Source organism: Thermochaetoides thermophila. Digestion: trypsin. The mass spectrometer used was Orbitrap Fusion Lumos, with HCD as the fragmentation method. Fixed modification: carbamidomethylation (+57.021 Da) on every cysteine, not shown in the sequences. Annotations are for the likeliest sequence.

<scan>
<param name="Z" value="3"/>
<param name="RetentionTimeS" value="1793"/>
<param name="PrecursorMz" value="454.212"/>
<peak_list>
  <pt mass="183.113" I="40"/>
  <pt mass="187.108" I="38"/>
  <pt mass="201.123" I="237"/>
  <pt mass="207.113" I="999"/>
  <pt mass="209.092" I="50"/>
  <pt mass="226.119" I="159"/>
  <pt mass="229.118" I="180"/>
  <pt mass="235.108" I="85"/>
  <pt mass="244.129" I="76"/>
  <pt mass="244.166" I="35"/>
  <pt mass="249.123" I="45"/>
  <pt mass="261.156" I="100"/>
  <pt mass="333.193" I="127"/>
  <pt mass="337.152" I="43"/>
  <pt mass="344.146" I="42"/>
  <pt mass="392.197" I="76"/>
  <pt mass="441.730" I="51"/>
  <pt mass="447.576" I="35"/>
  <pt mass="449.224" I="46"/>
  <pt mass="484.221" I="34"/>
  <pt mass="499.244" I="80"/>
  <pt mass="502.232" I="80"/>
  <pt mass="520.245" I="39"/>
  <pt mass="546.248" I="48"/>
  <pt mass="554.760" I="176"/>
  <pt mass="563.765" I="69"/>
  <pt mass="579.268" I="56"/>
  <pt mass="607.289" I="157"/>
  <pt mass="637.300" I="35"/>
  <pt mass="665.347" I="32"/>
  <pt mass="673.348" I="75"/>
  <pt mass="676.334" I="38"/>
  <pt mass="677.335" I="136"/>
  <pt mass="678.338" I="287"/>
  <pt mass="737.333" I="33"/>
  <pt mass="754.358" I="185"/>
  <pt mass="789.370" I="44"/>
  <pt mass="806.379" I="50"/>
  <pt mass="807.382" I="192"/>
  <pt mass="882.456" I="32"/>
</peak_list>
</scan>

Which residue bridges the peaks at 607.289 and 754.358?
Observed 147.069, residue mass 147.068, matched to phenylalanine (F).

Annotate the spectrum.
{"207.113": "a2", "754.358": "y6", "554.760": "y9-H2O++", "607.289": "y5", "261.156": "y2", "235.108": "b2", "499.244": "y8++", "244.129": "y2-NH3", "392.197": "y3", "563.765": "y9++", "441.730": "y7++", "520.245": "int FEDK", "637.300": "y10++", "737.333": "y6-NH3", "882.456": "y7"}

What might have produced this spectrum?
* SFEDKFSQMNK (confidence 99%)

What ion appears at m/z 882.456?
m/z: 882.456 | Ion: y7 | Description: the last 7 residues (KFSQMNK), charge 1+

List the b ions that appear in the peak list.
b2.